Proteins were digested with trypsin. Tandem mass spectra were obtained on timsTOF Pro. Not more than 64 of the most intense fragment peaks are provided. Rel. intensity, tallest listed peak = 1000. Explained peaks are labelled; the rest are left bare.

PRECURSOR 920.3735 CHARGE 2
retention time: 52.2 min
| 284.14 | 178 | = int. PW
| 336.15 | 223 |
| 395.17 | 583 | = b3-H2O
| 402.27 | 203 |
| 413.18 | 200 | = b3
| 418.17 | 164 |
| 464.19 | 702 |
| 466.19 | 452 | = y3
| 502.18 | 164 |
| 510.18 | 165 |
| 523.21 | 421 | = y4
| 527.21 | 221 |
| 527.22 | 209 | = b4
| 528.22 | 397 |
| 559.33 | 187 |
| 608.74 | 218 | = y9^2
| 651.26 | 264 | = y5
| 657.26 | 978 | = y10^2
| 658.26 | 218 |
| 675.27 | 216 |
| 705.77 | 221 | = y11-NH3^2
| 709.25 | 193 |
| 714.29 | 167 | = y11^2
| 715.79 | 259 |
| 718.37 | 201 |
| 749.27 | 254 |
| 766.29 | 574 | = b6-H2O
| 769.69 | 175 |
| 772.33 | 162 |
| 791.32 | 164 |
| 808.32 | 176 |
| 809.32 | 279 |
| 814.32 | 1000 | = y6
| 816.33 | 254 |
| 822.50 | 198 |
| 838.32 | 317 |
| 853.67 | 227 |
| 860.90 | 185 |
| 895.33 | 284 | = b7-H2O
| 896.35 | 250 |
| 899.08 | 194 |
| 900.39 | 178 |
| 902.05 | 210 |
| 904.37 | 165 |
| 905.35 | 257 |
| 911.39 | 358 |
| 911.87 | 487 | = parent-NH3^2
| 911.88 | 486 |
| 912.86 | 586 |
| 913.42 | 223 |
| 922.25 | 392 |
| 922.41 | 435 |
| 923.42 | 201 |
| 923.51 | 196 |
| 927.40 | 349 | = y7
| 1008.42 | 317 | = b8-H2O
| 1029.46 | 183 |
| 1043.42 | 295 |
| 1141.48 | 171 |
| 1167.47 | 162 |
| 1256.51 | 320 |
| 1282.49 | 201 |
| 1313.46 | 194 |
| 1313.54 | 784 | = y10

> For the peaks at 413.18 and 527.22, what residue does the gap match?
The spacing of 114.04 matches asparagine (N), whose residue mass is 114.04.

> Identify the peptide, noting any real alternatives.
EPWNPC[Carbamidomethyl]ELYQGMC[Carbamidomethyl]R
Confidence: 99%

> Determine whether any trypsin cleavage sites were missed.
Zero missed sites.

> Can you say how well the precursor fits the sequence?
The calculated m/z equals 920.3842; accordingly, the error equals -11.6 ppm.